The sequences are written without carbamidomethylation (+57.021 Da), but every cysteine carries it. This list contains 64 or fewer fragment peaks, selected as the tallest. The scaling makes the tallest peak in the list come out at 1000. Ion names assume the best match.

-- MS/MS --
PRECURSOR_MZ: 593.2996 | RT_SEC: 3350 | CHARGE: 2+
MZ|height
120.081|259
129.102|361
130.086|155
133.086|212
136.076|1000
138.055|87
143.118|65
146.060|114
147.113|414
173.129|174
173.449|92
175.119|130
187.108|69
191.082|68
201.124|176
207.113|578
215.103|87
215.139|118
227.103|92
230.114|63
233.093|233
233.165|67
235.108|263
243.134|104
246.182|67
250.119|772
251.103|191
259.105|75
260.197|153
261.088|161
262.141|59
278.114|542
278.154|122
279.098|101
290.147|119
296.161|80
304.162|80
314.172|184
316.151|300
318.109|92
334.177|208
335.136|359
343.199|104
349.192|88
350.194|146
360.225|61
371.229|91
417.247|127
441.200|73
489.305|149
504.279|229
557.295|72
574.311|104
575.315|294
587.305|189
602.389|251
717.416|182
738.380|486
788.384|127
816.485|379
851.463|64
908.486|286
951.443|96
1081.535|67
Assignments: {"147.113": "y1+ +K", "246.182": "y2+ +V", "360.225": "y3+ +N", "417.247": "y4+ +G", "504.279": "y5+ +S", "575.315": "y6+ +A", "738.380": "y7+ +Y", "851.463": "y8+ +I", "908.486": "y9+ +G", "278.114": "b2+ +NY", "335.136": "b3+ +G", "129.102": "y1-H2O+", "130.086": "y1-NH3+", "343.199": "y3-NH3+", "261.088": "b2-NH3+", "318.109": "b3-NH3+", "250.119": "a2+", "207.113": "internal YA-CO", "235.108": "internal YA", "259.105": "internal SGN", "334.177": "internal YGI", "136.076": "imm Y"}
Top hit: NYGIYASGNVK
Probability correct: 99%
Chemical formula: C53H80N14O17 | Theoretical neutral mass: 1184.5826 Da | Precursor error: +1.7 ppm | Explained intensity: 54% | Bond coverage: 9 of 10 | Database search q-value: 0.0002 | Residues whose order the peaks leave open: N1-Y2

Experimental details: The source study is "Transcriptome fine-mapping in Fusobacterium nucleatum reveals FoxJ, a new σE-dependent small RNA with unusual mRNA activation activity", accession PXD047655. The sample is from Fusobacterium nucleatum subsp. nucleatum ATCC 23726. Conditions of this sample: strain: ATCC 23726; material: cells; genome: NZ_CP028109.1. The protease used was trypsin. The instrument in this experiment was Orbitrap Fusion; ions were fragmented by HCD.